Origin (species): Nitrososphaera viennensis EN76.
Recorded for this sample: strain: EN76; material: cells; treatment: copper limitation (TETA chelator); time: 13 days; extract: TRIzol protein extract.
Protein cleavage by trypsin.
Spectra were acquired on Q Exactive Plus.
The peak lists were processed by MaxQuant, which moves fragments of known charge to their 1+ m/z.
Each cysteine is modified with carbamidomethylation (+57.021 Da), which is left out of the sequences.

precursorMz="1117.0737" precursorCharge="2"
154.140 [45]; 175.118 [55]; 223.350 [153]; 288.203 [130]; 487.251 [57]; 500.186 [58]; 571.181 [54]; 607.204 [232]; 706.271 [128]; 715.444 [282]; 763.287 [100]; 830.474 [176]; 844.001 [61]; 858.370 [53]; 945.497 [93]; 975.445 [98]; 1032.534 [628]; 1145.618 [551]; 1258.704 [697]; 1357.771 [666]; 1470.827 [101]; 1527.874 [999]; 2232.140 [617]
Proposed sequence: MGDTSDVGLVLLSDDIGKEIR, probability 99%
Elemental formula: C94H161N25O35S; Monoisotopic mass: 2232.1308 Da; Error: +0.9 ppm; Matched intensity: 81%; Bond coverage: 12 of 20; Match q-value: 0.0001; Residues the ladder does not order: M1-D6, I16-E19
Peak identities: 175.118 [y1], 288.203 [y2], 607.204 [b6], 706.271 [b7], 715.444 [y6], 763.287 [b8], 830.474 [y7], 858.370 [b9-H2O], 945.497 [y8], 975.445 [b10], 1032.534 [y9], 1145.618 [y10], 1258.704 [y11], 1357.771 [y12], 1527.874 [y14]